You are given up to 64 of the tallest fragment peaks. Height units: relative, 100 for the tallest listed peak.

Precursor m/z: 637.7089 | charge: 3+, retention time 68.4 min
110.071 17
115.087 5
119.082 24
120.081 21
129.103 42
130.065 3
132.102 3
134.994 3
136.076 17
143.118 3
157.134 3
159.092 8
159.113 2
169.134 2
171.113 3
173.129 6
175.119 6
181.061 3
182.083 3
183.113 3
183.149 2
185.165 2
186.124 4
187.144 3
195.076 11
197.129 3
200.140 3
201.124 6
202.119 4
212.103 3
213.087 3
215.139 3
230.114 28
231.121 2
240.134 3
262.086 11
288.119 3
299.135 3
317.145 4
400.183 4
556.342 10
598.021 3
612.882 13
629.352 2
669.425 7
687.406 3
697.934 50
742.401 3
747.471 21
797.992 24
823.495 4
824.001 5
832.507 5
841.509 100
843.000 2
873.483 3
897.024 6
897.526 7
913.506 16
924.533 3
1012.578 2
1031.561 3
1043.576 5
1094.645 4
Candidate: TQSTVGIIGLGRIGQAIAR
How sure: very likely, 90%
Modifications: none
Precursor error: -0.7 ppm
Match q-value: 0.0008
Protein: Glyoxylate reductase/hydroxypyruvate reductase (GRHPR, Q9UBQ7)
Protein positions: 152-170
Observed mass: 1910.105 Da
Assignments:
internal-GI-CO: 143.12
internal-GI: 171.11
internal-TV-CO: 173.13
y1: 175.12
internal-TV-H2O: 183.11
internal-TV: 201.12
a2: 202.12
b2-H2O: 212.10
b2-NH3: 213.09
b2: 230.11
b3-H2O: 299.14
b3: 317.15
b4-H2O: 400.18
y11²⁺: 556.34
y12²⁺: 612.88
y13²⁺: 669.43
y14²⁺: 697.93
y15²⁺: 747.47
y16²⁺: 797.99
y17-H2O²⁺: 832.51
y17²⁺: 841.51
y18-NH3²⁺: 897.02
y18-NH3²⁺+i: 897.53
y9-NH3: 924.53
y11-NH3: 1094.65

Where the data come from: Species listed for the study: Escherichia coli and Homo sapiens. Conditions of this sample: strain: A549; material: cells. Keep in mind that nobody digested this sample with a protease before measuring it. The peptide ions were fragmented by HCD; the mass spectrometer was Orbitrap Exploris 480.